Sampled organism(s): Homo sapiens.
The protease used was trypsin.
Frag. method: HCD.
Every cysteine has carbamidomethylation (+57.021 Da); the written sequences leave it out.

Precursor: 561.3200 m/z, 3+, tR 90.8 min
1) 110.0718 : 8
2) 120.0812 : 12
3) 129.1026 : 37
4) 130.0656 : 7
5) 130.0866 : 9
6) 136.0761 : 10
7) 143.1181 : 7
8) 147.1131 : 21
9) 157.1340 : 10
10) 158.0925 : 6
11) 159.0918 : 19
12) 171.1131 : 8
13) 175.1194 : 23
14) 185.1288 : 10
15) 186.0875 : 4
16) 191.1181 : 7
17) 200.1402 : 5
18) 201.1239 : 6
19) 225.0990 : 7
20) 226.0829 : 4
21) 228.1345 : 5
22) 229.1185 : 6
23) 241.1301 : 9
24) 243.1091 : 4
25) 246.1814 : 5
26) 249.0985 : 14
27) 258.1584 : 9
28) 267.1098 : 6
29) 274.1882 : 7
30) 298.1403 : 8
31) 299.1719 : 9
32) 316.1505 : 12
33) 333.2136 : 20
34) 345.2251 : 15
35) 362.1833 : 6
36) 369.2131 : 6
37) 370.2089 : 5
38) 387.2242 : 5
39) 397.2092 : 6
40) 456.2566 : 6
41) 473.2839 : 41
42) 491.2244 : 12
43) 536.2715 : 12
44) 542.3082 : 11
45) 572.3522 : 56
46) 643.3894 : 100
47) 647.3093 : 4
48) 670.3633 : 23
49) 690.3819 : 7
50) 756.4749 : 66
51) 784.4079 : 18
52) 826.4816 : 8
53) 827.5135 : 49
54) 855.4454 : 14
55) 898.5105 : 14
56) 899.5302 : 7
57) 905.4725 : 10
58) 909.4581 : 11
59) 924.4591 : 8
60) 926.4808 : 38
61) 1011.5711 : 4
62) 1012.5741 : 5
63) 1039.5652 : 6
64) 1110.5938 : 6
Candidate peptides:
  TRLGNQNAALAVQAVR, probability 99%
Modifications: none | Theoretical neutral mass: 1680.9383 Da | Bond coverage: 12 of 15 | From protein: Arf-GAP with GTPase, ANK repeat and PH domain-containing protein 3 (AGAP3, Q96P47) | Protein positions: 618-633
Peak labels: y1 at 175.1194, y2 at 274.1882, y3 at 345.2251, y4 at 473.2839, y5 at 572.3522, y6 at 643.3894, y7 at 756.4749, y8 at 827.5135, b2 at 258.1584, b5 at 542.3082, b6 at 670.3633, b7 at 784.4079, b8 at 855.4454, b9 at 926.4808, b10 at 1039.5652, b11 at 1110.5938, y1-NH3 at 158.0925, y4-NH3 at 456.2566, b2-NH3 at 241.1301, b9-NH3 at 909.4581, a10 at 1011.5711, int LG-CO at 143.1181, int AL-CO at 157.1340, int LG at 171.1131, int AL at 185.1288, int NA at 186.0875, int VQ-CO at 200.1402, int VQ at 228.1345, int NQ at 243.1091, int AVQ at 299.1719, int NAAL at 370.2089, a10 M+1 at 1012.5741